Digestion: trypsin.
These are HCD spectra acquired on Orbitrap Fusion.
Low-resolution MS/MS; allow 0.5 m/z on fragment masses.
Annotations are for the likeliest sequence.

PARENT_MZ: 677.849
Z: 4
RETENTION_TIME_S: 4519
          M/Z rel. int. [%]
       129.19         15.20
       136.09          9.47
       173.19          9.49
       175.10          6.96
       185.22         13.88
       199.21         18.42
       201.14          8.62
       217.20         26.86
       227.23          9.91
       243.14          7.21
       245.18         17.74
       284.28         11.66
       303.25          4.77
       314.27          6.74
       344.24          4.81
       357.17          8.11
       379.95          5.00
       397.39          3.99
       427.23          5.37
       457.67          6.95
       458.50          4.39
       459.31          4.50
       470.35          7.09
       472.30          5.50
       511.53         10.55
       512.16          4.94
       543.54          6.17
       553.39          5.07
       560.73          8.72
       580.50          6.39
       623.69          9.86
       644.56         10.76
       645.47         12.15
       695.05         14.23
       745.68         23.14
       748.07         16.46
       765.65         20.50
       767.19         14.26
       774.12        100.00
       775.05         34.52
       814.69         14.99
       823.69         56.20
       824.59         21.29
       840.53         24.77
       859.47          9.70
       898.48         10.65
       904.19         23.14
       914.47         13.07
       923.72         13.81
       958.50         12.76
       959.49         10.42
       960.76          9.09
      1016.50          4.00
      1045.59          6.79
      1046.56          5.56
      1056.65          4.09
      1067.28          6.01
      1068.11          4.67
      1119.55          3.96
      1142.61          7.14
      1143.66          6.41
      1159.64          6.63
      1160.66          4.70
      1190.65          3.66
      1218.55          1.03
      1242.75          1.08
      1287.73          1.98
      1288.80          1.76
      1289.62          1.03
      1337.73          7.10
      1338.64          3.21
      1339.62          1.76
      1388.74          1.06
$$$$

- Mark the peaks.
  303.25 → y2
553.39 → y4
898.48 → y7
1159.64 → y9
580.50 → y9 2+
1287.73 → y10
644.56 → y10 2+
1388.74 → y11
695.05 → y11 2+
745.68 → y12 2+
774.12 → y13 2+
823.69 → y14 2+
923.72 → y16 2+
1067.28 → y19 2+
245.18 → b2
344.24 → b3
129.19 → y1-H2O
1142.61 → y9-NH3
914.47 → y16-H2O 2+
227.23 → b2-H2O
427.23 → b4-H2O
217.20 → a2
1143.66 → y9-NH3 iso1
1160.66 → y9 iso1
1288.80 → y10 iso1

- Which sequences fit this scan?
  1. MLVTMSLSSLVGTTQNFSEEHLRK (99%)

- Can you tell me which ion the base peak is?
  The annotation at m/z 774.12 is y13 2+, which stands for the last 13 residues (GTTQNFSEEHLRK), charge 2+.